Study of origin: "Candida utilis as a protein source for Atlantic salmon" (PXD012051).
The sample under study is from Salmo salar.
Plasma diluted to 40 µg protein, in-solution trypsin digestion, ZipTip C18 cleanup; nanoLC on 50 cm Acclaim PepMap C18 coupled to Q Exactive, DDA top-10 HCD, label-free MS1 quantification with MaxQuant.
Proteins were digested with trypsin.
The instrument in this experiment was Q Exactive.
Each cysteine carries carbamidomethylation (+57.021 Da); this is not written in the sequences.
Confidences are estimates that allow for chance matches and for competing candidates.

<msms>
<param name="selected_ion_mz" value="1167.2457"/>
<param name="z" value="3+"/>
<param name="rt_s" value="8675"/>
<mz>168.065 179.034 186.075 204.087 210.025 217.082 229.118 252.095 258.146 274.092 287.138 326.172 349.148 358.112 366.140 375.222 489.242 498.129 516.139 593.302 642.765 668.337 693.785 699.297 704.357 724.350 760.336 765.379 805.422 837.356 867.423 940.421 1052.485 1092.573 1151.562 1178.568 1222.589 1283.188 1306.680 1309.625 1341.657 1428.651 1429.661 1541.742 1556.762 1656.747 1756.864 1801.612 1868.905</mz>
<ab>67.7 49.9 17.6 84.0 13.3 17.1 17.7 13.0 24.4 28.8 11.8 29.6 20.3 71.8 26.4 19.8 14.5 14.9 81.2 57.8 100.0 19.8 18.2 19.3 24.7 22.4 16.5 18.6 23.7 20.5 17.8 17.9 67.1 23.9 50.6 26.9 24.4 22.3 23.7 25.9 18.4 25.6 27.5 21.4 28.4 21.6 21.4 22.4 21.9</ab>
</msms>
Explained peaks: 1178.568: y10 | 1341.657: y11 +Y | 1428.651: y12 +S | 1541.742: y13 +L | 1656.747: y14 +D | 1868.905: y16 +LV | 704.357: b6 | 867.423: b7 +Y | 1429.661: y12 iso1
Matches:
1) FKLAEDYPIDLYYLVDLSYSMKDDLENVK (prob. 0.90)
Elemental formula: C162H243N33O51S
Precursor error: -0.1 ppm
Bond coverage: 8 of 28
Protein match: Integrin beta (ITB1, C0HBK5)
Location: 146-174
Neutral mass: 3498.715 Da